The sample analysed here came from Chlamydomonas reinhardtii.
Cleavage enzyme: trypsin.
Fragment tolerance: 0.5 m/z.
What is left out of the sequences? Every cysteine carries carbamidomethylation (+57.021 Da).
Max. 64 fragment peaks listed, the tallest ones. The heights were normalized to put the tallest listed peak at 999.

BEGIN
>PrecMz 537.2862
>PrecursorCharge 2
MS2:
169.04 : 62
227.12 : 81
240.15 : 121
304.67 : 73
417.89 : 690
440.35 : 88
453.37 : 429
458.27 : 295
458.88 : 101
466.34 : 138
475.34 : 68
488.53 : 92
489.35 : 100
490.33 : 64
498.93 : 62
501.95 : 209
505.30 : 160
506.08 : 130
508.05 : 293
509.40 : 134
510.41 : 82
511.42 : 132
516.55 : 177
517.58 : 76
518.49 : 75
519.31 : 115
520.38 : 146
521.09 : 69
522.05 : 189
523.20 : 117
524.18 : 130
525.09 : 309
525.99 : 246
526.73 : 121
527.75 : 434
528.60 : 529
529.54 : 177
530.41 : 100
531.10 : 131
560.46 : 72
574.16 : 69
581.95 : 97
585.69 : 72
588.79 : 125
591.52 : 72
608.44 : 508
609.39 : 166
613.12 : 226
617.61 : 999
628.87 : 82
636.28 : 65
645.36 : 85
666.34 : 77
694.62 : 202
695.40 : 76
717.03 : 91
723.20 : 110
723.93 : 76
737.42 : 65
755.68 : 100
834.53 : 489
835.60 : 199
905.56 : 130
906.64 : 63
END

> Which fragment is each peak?
| m/z | ion |
|---|---|
| 440.35 | y4 |
| 511.42 | y5 +A |
| 608.44 | y6 +P |
| 304.67 | y6^2 |
| 737.42 | y7 +E |
| 834.53 | y8 +P |
| 417.89 | y8^2 |
| 905.56 | y9 +A |
| 453.37 | y9^2 |
| 501.95 | y10^2 +P |
| 169.04 | b2 +AP |
| 240.15 | b3 +A |
| 466.34 | b5 +PE |
| 591.52 | y6-NH3 |
| 528.60 | precursor-H2O^2 |
| 609.39 | y6 M+1 |
| 835.60 | y8 M+1 |
| 906.64 | y9 M+1 |

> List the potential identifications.
- APAPEPAPAPR | 99%

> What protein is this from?
RRM domain-containing protein (CHLRE_10g466450v5, A0A2K3DC97), residues 640 to 650.

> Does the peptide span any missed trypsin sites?
No missed cleavages.

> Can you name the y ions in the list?
y4, y5, y6, y7, y8, y9 and y10.

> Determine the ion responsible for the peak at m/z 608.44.
Assignment for m/z 608.44: y6, i.e. the last 6 residues (PAPAPR), charge 1+.